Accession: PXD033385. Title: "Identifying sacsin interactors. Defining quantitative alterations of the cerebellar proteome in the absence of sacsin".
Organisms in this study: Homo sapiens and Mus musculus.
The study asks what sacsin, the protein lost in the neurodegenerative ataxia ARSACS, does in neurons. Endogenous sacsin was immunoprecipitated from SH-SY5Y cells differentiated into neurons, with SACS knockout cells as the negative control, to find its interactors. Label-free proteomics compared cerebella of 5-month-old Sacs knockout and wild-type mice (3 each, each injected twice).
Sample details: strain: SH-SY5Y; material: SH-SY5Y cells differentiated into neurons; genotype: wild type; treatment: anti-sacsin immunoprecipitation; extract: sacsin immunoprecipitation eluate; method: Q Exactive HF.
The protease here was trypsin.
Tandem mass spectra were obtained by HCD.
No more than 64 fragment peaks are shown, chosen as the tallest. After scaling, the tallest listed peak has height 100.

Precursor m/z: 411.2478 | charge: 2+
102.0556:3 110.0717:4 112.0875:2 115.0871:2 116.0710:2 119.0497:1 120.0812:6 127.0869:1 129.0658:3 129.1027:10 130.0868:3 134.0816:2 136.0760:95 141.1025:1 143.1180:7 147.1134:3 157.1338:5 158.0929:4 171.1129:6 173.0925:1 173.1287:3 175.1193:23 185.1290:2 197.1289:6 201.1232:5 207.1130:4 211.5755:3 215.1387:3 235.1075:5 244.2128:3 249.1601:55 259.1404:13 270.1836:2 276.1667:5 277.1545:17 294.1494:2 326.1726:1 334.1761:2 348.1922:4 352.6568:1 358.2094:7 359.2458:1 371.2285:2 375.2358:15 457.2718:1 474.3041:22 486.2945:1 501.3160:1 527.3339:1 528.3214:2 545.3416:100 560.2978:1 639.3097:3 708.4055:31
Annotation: 175.12 -> y1; 276.17 -> y2; 375.24 -> y3; 474.30 -> y4; 545.34 -> y5; 708.41 -> y6; 277.15 -> b2; 348.19 -> b3; 158.09 -> y1-NH3; 358.21 -> y3-NH3; 527.33 -> y5-H2O; 528.32 -> b5-H2O; 249.16 -> a2; 143.12 -> internal AV-CO; 171.11 -> internal AV; 173.13 -> internal VT-CO; 201.12 -> internal VT; 207.11 -> internal YA-CO; 235.11 -> internal YA; 270.18 -> internal AVV; 334.18 -> internal YAV; 371.23 -> internal AVVT; 112.09 -> immonium R-NH3; 136.08 -> immonium Y
Possible identities:
#1 LYAVVTR (firm, 99%)
Elemental formula: C38H64N10O10; Monoisotopic mass: 820.4807 Da; Mass error: +0.4 ppm; Explained intensity: 83%; Backbone bonds with an ion: 6 of 6; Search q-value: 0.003; Neutral mass: 820.481 Da; Residues the ladder does not order: none